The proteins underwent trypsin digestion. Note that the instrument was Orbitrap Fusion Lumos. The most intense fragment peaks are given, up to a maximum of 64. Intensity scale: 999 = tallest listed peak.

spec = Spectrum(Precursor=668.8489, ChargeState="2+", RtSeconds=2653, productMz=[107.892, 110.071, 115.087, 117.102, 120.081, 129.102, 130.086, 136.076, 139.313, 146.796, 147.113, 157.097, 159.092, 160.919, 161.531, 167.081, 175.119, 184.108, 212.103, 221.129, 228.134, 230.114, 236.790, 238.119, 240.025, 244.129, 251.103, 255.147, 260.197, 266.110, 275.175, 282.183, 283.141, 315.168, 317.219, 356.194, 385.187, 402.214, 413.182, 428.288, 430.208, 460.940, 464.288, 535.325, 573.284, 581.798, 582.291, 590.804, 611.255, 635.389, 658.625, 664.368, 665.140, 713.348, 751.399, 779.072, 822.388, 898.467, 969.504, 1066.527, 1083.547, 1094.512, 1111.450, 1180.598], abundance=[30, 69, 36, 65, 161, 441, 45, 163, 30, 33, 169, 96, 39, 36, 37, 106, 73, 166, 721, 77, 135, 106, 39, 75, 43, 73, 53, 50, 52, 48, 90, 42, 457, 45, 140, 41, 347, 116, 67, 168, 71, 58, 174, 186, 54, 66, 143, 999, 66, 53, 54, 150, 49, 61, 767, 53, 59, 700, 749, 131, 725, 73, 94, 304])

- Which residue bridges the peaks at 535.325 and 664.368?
  The distance between the peaks is 129.043, which fits the residue mass of glutamate (E), 129.043.

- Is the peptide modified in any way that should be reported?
  Modifications to report: none.

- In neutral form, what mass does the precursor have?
  Applying (m/z − 1.00728) × 2 yields 1335.683 Da.

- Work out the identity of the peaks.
  147.113: y1 +K
260.197: y2 +I
317.219: y3 +G
464.288: y4 +F
535.325: y5 +A
664.368: y6 +E
751.399: y7 +S
898.467: y8 +F
969.504: y9 +A
1083.547: y10 +N
1180.598: y11 +P
590.804: y11(2+)
157.097: b2 +GV
130.086: y1-17
1066.527: y10-17
581.798: y11-18(2+)
582.291: y11-17(2+)
129.102: a2
184.108: PN-28 internal
212.103: PN internal
283.141: PNA internal
430.208: PNAF internal
120.081: F immonium

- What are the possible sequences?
  GVPNAFSEAFGIK (prob. 99%)

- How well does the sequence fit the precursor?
  Since the calculated m/z is 668.8484, the error works out to +0.7 ppm.

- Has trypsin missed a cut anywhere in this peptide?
  No missed sites.

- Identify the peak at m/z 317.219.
  m/z 317.219 is identified as y3, representing the last 3 residues (GIK), charge 1+.